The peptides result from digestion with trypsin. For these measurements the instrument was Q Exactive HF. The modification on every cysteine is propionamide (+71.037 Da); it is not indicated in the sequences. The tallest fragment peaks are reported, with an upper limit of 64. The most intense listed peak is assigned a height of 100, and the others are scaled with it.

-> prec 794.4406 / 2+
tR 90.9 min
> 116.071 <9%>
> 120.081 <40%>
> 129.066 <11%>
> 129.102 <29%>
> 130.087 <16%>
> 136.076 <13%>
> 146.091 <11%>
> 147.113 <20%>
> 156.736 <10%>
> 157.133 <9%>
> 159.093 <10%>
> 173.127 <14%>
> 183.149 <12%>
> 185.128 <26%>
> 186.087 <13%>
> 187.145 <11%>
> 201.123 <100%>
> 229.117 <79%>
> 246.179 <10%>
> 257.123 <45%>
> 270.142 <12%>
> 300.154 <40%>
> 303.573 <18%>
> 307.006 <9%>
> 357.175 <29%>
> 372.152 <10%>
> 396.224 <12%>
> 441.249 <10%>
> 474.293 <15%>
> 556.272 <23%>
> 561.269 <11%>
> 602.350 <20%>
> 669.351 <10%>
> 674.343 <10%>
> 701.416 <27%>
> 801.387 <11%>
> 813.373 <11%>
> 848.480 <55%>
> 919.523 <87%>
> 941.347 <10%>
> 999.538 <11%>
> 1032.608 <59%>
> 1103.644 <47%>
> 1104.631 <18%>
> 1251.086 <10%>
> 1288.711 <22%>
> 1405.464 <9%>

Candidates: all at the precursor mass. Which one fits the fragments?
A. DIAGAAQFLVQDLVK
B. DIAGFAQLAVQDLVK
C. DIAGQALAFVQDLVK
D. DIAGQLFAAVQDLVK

C; DIAGQALAFVQDLVK. b and y ions that find a matching peak: 9 for A, 9 for B, 15 for C and 10 for D.

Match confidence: 99%
Fragment assignments: 147.113 = y1 | 246.179 = y2 | 474.293 = y4 | 602.350 = y5 | 701.416 = y6 | 848.480 = y7 | 919.523 = y8 | 1032.608 = y9 | 1103.644 = y10 | 1288.711 = y12 | 229.117 = b2 | 300.154 = b3 | 357.175 = b4 | 556.272 = b6 | 669.351 = b7 | 129.102 = y1-18 | 130.087 = y1-17 | 201.123 = a2 | 129.066 = int AG | 157.133 = int IA-28 | 185.128 = int IA | 186.087 = int GQ | 257.123 = int AGQ | 120.081 = imm. F